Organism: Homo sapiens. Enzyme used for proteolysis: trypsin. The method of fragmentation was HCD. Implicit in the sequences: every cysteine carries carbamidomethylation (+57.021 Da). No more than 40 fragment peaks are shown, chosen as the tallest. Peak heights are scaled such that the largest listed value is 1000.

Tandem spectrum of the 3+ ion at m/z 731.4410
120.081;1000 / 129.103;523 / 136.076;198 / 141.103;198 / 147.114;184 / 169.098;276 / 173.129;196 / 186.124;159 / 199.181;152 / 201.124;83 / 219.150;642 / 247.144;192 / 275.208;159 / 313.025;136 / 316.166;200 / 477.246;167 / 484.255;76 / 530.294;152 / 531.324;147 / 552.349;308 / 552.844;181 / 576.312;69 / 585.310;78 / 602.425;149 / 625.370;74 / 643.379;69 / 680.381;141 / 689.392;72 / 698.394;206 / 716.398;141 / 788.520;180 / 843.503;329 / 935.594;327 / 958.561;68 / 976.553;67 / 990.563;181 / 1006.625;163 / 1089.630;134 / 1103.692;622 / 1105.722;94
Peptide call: VFGKDTKISIPAFSVTLIKK
Chance of being right: 90%
Modifications: none
Elemental formula: C104H174N24O27
Cleavages seen: 9 of 19
Source protein: GRAM domain-containing protein 2B (GRAMD2B, Q96HH9)
Location: 156-175
Marked peaks: 147.114 is y1 +K, 275.208 is y2 +K, 602.425 is y5 +TLI, 788.520 is y7 +SV, 935.594 is y8 +F, 1006.625 is y9 +A, 1103.692 is y10 +P, 552.349 is y10²⁺, 247.144 is b2 +VF, 976.553 is b9, 1089.630 is b10 +I, 129.103 is y1-H2O, 219.150 is a2, 141.103 is PA-CO internal, 169.098 is PA internal, 173.129 is IS-CO internal, 186.124 is GK internal, 201.124 is IS internal, 316.166 is PAF internal, 120.081 is immonium F